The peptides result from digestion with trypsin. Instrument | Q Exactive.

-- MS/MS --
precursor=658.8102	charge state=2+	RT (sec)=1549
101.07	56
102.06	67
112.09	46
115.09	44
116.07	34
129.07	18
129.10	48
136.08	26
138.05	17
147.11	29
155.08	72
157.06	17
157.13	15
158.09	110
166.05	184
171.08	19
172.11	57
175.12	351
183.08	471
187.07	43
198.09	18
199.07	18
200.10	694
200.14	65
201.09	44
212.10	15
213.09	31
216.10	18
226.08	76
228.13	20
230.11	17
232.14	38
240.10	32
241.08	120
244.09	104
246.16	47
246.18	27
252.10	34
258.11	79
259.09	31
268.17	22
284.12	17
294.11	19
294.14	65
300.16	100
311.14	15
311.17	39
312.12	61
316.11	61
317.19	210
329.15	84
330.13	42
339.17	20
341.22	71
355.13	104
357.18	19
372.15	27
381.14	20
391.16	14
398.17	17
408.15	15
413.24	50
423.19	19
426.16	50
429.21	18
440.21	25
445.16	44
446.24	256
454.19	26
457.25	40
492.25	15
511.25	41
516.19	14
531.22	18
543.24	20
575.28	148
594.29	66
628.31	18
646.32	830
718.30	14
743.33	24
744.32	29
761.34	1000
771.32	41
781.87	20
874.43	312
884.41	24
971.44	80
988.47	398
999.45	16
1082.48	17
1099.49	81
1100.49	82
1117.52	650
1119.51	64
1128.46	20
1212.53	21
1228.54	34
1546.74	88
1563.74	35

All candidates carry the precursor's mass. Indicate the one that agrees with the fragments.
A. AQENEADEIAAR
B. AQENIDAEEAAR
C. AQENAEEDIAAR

Answer: B

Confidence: firm
Fragment matches: [(101.07, "imm(Q)"), (102.06, "imm(E)"), (112.09, "imm(R-NH3)"), (158.09, "y1-NH3"), (172.11, "a2"), (175.12, "y1"), (183.08, "b2-NH3"), (187.07, "internal DA"), (200.10, "b2"), (200.14, "internal NI-CO"), (201.09, "internal AE"), (216.10, "internal EN-CO"), (226.08, "internal EN-H2O"), (228.13, "internal NI"), (230.11, "internal QE-CO"), (240.10, "internal QE-H2O"), (241.08, "internal EE-H2O"), (244.09, "internal EN"), (246.16, "y2"), (258.11, "internal QE"), (259.09, "internal EE"), (311.14, "b3-H2O"), (312.12, "b3-NH3"), (316.11, "internal DAE"), (317.19, "y3"), (329.15, "b3"), (330.13, "internal AEE"), (339.17, "internal ENI-H2O"), (357.18, "internal ENI"), (372.15, "internal QEN"), (426.16, "b4-NH3"), (429.21, "y4-NH3"), (445.16, "internal DAEE"), (446.24, "y4"), (575.28, "y5"), (628.31, "y6-H2O"), (646.32, "y6"), (743.33, "y7-H2O"), (744.32, "y7-NH3"), (761.34, "y7"), (874.43, "y8"), (971.44, "y9-NH3"), (988.47, "y9"), (1099.49, "y10-H2O"), (1100.49, "y10-NH3"), (1117.52, "y10"), (1228.54, "y11-NH3")]